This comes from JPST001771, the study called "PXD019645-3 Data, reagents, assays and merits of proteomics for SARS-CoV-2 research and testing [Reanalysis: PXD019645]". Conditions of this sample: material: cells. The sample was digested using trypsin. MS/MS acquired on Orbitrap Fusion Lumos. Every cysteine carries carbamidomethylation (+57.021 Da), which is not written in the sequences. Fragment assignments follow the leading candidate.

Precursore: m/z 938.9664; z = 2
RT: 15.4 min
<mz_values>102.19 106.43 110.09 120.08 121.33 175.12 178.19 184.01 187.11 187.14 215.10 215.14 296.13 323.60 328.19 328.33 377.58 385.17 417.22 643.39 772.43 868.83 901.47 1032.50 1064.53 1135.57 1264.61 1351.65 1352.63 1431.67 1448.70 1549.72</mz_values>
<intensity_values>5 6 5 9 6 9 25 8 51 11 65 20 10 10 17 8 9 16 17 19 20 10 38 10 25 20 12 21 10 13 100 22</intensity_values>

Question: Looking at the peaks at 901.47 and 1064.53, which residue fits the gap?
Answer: The gap amounts to 163.06; the matching residue is tyrosine (Y) at residue mass 163.06.

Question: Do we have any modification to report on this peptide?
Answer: Nope.

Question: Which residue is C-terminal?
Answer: Arginine, written R.

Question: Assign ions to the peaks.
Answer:
y1 +R	175.12
y3 +NQ	417.22
y5 +LL	643.39
y6 +E	772.43
y7 +E	901.47
y8 +Y	1064.53
y9 +A	1135.57
y10 +E	1264.61
y11 +S	1351.65
y12 +P	1448.70
b2 +DV	215.10
b3 +L	328.19
y12-17	1431.67
a2	187.11
internal-LT-28	187.14
internal-LT	215.14
internal-PSEA	385.17

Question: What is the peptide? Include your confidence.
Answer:
1. DVLTPSEAYEELLNQR | confident

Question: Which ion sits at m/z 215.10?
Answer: The peak at m/z 215.10 is assigned to b2, which represents the first 2 residues (DV), charge 1+.